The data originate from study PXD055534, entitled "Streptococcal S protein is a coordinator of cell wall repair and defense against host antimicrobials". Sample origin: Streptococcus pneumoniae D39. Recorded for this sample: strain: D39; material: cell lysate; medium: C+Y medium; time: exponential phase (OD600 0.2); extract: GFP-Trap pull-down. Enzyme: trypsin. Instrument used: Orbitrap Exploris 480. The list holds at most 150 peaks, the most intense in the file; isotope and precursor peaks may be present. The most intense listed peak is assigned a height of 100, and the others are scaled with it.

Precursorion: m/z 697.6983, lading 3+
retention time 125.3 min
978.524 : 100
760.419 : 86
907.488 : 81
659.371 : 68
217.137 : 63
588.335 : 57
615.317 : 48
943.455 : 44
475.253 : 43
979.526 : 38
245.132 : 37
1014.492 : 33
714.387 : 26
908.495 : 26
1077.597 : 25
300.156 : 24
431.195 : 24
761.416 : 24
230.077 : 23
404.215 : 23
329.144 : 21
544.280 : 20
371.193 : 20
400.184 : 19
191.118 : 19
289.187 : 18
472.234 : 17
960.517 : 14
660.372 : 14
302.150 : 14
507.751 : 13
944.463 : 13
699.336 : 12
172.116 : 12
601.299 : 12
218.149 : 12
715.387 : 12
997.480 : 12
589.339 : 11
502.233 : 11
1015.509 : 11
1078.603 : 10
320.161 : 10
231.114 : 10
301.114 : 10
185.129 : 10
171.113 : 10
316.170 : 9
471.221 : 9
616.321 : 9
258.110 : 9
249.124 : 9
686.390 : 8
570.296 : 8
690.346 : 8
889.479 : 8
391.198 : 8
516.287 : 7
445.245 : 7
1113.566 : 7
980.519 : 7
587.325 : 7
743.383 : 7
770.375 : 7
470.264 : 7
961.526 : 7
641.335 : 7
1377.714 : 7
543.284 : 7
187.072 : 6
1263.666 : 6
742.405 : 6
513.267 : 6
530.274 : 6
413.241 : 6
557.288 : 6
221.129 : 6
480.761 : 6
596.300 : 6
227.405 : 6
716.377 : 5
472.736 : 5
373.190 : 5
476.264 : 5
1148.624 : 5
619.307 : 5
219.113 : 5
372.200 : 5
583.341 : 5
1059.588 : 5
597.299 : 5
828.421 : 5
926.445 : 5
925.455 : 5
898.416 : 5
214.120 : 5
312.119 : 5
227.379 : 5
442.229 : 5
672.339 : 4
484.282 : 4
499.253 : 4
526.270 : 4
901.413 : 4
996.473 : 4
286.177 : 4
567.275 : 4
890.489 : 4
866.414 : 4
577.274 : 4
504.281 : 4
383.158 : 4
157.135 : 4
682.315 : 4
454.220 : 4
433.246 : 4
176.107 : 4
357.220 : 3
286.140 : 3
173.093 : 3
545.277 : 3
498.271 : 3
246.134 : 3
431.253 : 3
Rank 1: MLADLAVNDAVAFTALADAAK (confidence 99%)
Molecular formula: C92H151N23O30S
Calculated monoisotopic mass: 2090.0718 Da
Mass error: +0.6 ppm
Explained intensity: 81%
Cleavages seen: 18 of 20
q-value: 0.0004
From protein: Large ribosomal subunit protein bL20 (rplT, Q04KW7)
Location: 94-114
Protein's organism: Streptococcus pneumoniae
Measured neutral mass: 2090.073 Da
Order not shown by the fragments: M1-L2, A20-K21
Assignments: 157.135 (int LA-CO) | 171.113 (int AV) | 173.093 (int TA) | 185.129 (int LA) | 187.072 (int AD) | 191.118 (int AF-CO) | 214.120 (int VN) | 217.137 (a2) | 218.149 (y2) | 219.113 (int AF) | 221.129 (int FT-CO) | 230.077 (int ND) | 231.114 (int FT-H2O) | 245.132 (b2) | 246.134 (b2 iso1) | 249.124 (int FT) | 258.110 (int ADA) | 286.140 (int DAV) | 286.177 (int TAL) | 289.187 (y3) | 300.156 (int LAD) | 301.114 (int NDA) | 302.150 (int AFT-H2O) | 316.170 (b3) | 320.161 (int AFT) | 329.144 (int VND) | 371.193 (int ADLA) | 391.198 (int AFTA) | 400.184 (int AVND) | 404.215 (y4) | 413.241 (int LADL) | 431.195 (b4) | 433.246 (int FTAL) | 445.245 (y9-H2O²⁺) | 475.253 (y5) | 480.761 (y10-H2O²⁺) | 516.287 (a5) | 526.270 (b5-H2O) | 544.280 (b5) | 587.325 (a6) | 588.335 (y6) | 589.339 (y6 iso1) | 615.317 (b6) | 616.321 (y19³⁺) | 659.371 (y7) | 660.372 (y7 iso1) | 686.390 (a7) | 714.387 (b7) | 715.387 (b7 iso1) | 742.405 (y8-H2O) | 760.419 (y8) | 761.416 (y8 iso1) | 828.421 (b8) | 889.479 (y9-H2O) | 890.489 (y9-H2O iso1) | 907.488 (y9) | 908.495 (y9 iso1) | 925.455 (b9-H2O) | 943.455 (b9) | 944.463 (b9 iso1) | 960.517 (y10-H2O) | 961.526 (y10-H2O iso1) | 978.524 (y10) | 979.526 (y10 iso1) | 996.473 (b10-H2O) | 1014.492 (b10) | 1059.588 (y11-H2O) | 1077.597 (y11) | 1078.603 (y11 iso1) | 1113.566 (b11) | 1148.624 (y12) | 1263.666 (y13) | 1377.714 (y14)